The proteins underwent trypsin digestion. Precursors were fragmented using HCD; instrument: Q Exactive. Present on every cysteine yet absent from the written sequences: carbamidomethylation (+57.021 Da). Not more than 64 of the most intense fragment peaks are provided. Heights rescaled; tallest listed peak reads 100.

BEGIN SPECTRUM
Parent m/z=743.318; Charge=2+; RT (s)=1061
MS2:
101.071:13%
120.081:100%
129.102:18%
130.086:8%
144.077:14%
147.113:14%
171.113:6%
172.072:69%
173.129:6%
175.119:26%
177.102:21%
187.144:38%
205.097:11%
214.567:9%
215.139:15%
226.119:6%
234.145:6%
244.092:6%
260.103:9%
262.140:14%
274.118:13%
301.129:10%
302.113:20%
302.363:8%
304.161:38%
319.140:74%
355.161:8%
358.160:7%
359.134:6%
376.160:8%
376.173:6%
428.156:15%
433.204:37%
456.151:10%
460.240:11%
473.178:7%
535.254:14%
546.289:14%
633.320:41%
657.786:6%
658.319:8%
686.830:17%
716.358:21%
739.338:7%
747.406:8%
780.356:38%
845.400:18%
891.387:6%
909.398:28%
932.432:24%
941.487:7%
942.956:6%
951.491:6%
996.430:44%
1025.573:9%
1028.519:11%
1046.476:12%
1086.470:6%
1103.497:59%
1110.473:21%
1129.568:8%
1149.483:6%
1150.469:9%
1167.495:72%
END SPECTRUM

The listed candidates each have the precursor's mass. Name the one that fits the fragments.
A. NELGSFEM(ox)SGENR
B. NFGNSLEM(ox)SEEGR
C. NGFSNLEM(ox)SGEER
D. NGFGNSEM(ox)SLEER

Option D: NGFGNSEM(ox)SLEER.

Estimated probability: 99%
Fragment matches: imm F at 120.081 | b3 at 319.140 | y10 at 1167.495 | b2 at 172.072 | y10-CH4SO at 1103.497 | y8 at 996.430 | y5 at 633.320 | y6 at 780.356 | y2 at 304.161 | y3 at 433.204 | y7 at 909.398 | y1 at 175.119 | y8-CH4SO at 932.432 | internal-GF-CO at 177.102 | y6-CH4SO at 716.358 | y9 at 1110.473 | b3-NH3 at 302.113 | y7-CH4SO at 845.400 | a2 at 144.077 | y4 at 546.289 | y9-CH4SO at 1046.476 | internal-GF at 205.097 | b3-H2O at 301.129 | y10-NH3 at 1150.469 | b4 at 376.160 | b5-NH3 at 473.178 | y11²⁺ at 657.786 | y10-H2O at 1149.483 | y7-H2O at 891.387 | b4-NH3 at 359.134